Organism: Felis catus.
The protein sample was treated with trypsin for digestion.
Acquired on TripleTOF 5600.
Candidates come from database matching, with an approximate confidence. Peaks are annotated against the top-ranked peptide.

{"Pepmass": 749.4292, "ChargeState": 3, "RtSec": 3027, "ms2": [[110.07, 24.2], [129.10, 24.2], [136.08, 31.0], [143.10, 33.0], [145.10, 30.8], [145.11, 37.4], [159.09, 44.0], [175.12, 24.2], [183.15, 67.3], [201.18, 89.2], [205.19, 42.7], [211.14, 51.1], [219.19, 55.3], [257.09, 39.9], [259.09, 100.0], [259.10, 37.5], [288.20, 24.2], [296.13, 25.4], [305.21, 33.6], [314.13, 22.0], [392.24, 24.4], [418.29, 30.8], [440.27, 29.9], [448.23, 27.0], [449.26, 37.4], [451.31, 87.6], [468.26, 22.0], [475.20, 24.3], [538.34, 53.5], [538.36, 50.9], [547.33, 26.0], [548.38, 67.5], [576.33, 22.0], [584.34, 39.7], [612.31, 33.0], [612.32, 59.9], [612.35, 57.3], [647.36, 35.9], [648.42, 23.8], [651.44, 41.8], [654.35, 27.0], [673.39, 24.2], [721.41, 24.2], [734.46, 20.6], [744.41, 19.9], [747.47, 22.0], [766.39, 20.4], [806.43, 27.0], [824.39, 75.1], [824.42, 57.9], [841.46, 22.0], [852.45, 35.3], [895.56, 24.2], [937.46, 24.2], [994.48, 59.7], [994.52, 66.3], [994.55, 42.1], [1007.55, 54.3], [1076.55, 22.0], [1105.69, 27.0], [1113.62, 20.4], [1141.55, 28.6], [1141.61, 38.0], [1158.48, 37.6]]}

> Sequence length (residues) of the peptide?
15 residues long.

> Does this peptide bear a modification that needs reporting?
Yes, modified as follows: an iTRAQ 8-plex tag on the N-terminus and an iTRAQ 8-plex tag on K15.

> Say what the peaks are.
136.08  immonium Y
305.21  whole tag
451.31  y1
538.36  y2
584.34  a3
612.32  b3
651.44  y3
824.42  b5
895.56  y5
994.52  b7
1105.69  y7

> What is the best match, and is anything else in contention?
1) (itraq8)-SGYPDIGFPLFPLSK(itraq8) - 99%

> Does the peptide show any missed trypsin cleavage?
There are none.

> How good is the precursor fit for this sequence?
The deviation from the calculated m/z of 749.4275 is +2.2 ppm.